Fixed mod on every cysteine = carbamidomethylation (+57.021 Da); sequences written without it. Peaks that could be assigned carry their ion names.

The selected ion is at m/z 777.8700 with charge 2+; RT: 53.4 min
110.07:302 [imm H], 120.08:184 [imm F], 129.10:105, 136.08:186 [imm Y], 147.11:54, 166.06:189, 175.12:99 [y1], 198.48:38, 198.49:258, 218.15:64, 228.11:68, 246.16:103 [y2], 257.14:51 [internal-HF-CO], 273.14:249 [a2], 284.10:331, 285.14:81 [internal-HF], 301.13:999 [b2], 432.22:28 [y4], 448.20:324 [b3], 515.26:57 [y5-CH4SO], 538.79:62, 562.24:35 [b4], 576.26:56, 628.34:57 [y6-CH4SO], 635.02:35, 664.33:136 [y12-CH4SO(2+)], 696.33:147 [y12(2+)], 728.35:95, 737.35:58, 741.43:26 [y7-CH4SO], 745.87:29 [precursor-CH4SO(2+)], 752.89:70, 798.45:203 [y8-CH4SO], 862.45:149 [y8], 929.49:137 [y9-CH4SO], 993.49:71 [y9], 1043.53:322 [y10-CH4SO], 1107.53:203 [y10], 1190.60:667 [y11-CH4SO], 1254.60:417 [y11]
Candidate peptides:
1. YHFNMGLLM[Oxidation]GEAR (98%)
Theoretical neutral mass: 1553.7119 Da
Backbone bonds with an ion: 8 of 12
Protein: Glutamine--tRNA ligase (QARS1, P47897)
Order taken from the database: G6-M9, G10-E11

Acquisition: The specimen is from Homo sapiens. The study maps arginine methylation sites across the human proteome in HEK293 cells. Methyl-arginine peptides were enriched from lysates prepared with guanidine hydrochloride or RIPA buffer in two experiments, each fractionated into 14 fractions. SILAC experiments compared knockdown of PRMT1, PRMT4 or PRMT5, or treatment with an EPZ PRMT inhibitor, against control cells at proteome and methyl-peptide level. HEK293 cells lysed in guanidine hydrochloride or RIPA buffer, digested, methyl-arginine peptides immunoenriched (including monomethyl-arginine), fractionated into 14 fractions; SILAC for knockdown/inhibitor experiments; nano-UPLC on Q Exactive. Proteins were subjected to digestion with trypsin. Acquired with HCD fragmentation.